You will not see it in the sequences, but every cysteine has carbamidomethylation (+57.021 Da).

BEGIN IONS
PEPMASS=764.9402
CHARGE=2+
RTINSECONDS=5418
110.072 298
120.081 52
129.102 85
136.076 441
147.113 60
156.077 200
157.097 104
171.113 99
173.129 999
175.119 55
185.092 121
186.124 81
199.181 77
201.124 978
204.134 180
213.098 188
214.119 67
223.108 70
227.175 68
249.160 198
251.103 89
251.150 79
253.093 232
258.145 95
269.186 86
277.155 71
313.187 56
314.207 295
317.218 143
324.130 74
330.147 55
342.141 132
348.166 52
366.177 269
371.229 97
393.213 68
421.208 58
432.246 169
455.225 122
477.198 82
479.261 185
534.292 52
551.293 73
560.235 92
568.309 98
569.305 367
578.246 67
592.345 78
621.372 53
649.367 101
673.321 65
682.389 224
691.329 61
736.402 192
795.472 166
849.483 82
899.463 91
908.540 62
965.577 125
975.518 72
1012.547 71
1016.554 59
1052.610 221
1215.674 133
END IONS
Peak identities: y1 +K = 147.11, y2 +G = 204.13, y3 +I = 317.22, y4 +D = 432.25, y5 +H = 569.31, y6 +L = 682.39, y7 +I = 795.47, y9 +GI = 965.58, y10 +S = 1052.61, y11 +Y = 1215.67, b2 +SL = 201.12, b3 +L = 314.21, y1-H2O = 129.10, y2-H2O = 186.12, y5-H2O = 551.29, a2 = 173.13, internal GI = 171.11, internal LL-CO = 199.18, internal YS-CO = 223.11, internal LL = 227.18, internal LY-CO = 249.16, internal YS = 251.10, internal LH = 251.15, internal HD = 253.09, internal SGI = 258.15, internal LY = 277.16, internal LHD = 366.18, internal SGII = 371.23, internal LYSG = 421.21, internal ILHD = 479.26, Imm-H = 110.07, Imm-Y = 136.08
Best candidate: SLLYSGIILHDIGK
Probability correct: 0.99
PTMs: none
Molecular formula: C71H117N17O20
Theoretical neutral mass: 1527.8661 Da
Precursor mass error: -0.2 ppm
Share of listed intensity explained: 71%
Neutral mass: 1527.866 Da
Residues the ladder does not order: S1-L2, G6-I7

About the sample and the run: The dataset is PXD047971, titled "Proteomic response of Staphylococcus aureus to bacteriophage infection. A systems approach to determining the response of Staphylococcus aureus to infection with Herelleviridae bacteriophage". The material is from Staphylococcus aureus. The peptides come from proteins digested with trypsin. MS instrument: Q Exactive HF.